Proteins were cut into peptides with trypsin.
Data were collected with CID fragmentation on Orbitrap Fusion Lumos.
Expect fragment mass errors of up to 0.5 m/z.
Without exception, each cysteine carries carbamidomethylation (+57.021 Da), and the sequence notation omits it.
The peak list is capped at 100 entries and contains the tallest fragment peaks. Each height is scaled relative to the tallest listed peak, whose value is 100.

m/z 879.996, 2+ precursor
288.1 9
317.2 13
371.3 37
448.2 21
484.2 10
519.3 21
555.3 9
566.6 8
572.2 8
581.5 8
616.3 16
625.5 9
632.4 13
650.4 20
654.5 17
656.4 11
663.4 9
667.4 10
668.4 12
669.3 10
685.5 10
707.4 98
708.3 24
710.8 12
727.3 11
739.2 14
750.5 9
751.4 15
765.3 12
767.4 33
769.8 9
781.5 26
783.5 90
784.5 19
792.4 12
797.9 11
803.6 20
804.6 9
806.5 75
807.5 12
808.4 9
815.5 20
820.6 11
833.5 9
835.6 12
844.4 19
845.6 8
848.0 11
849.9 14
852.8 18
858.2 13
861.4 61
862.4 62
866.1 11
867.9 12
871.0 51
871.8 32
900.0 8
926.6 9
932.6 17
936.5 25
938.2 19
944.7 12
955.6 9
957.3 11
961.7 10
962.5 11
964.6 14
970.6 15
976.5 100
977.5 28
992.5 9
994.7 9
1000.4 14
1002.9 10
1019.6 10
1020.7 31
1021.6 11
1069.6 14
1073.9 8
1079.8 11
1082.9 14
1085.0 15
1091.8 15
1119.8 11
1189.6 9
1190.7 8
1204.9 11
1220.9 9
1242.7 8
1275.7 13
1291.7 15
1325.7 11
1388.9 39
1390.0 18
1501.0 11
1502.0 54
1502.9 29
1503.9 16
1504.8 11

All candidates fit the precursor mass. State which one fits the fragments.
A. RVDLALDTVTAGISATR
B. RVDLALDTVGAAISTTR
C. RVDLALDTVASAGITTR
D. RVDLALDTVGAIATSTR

A (RVDLALDTVTAGISATR). Number of matched b and y ions: 15 for A, 11 for B, 11 for C and 11 for D.

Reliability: 90%
Ion assignments:
371.3  b3
484.2  b4
555.3  b5
650.4  b6-H2O
668.4  b6
765.3  b7-H2O
783.5  b7
784.5  b7 iso1
871.0  precursor-H2O^2+
976.5  y10
977.5  y10 iso1
1091.8  y11
1275.7  y13
1325.7  b13
1388.9  y14
1390.0  y14 iso1